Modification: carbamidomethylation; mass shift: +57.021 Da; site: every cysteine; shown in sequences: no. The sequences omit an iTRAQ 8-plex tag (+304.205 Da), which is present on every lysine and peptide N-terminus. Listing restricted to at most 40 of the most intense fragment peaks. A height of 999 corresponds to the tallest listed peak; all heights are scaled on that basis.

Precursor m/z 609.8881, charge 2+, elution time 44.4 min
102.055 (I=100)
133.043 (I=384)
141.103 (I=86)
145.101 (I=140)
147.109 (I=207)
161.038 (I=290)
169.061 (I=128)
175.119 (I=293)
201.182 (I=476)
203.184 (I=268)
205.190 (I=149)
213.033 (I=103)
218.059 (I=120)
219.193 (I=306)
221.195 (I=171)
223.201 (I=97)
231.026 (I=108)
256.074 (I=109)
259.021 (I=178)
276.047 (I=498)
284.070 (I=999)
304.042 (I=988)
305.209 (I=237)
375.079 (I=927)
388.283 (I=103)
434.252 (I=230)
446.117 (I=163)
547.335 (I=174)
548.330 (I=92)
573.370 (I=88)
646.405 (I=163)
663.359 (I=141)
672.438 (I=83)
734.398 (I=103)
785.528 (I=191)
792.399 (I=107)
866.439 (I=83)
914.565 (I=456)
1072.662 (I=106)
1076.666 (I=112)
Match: ELVITIAR, probability 90%
Modified residues: only the fixed ones
Theoretical neutral mass: 1217.7650 Da
Precursor mass error: -2.8 ppm
Explained intensity: 16%
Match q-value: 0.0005
Neutral mass: 1217.762 Da
Marked peaks: y1 (175.119); y5 (573.370); y6 (672.438); y7 (785.528); b1 (434.252); b2 (547.335); b3 (646.405); immonium E (102.055); intact tag (305.209)

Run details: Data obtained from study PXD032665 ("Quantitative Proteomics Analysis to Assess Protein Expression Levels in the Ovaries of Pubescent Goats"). The biological source of the sample is Capra hircus. Sample conditions: strain: Anhui white goat; material: ovary; itraq mix: prepubertal and pubertal ovaries. Proteins were digested with trypsin. The peptides were measured on Q Exactive HF.